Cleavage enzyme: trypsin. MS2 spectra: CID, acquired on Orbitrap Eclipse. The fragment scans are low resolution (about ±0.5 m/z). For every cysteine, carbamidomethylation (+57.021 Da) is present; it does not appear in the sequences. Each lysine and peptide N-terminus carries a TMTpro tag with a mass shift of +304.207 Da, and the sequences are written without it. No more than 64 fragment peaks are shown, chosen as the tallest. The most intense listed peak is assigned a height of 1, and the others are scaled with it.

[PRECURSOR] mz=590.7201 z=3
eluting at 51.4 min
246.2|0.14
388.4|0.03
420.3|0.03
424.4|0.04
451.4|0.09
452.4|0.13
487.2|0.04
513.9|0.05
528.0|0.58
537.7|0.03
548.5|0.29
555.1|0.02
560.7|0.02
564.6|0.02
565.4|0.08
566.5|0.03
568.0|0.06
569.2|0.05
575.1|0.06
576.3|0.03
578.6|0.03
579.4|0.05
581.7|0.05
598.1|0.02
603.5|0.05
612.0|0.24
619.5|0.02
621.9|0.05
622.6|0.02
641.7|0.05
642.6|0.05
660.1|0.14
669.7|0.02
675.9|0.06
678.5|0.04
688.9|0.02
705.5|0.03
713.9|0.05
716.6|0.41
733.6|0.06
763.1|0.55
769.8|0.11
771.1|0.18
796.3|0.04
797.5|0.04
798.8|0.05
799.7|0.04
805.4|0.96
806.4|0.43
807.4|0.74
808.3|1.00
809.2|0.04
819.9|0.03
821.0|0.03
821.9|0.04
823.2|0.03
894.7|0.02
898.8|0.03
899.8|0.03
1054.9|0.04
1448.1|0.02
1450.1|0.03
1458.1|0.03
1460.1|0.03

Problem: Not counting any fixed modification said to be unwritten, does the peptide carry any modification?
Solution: The answer is no.

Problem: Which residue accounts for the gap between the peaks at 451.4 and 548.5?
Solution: With a residue mass of 97.1, proline (P) matches the gap of 97.1.

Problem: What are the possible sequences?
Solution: FIGKPAPK (99%)

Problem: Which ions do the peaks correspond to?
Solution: 424.4 = a1 | 451.4 = y1 | 452.4 = b1 | 528.0 = b4++ | 548.5 = y2 | 565.4 = b2 | 566.5 = b2 isotope | 575.1 = y5++ | 612.0 = b6++ | 619.5 = y3 | 622.6 = b3 | 660.1 = y7++ | 716.6 = y4 | 1054.9 = b4

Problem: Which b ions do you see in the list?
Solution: b1, b2, b3, b4 and b6.

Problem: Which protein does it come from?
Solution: Iron-responsive element-binding protein 2 (IREB2, P48200), residues 808 to 815.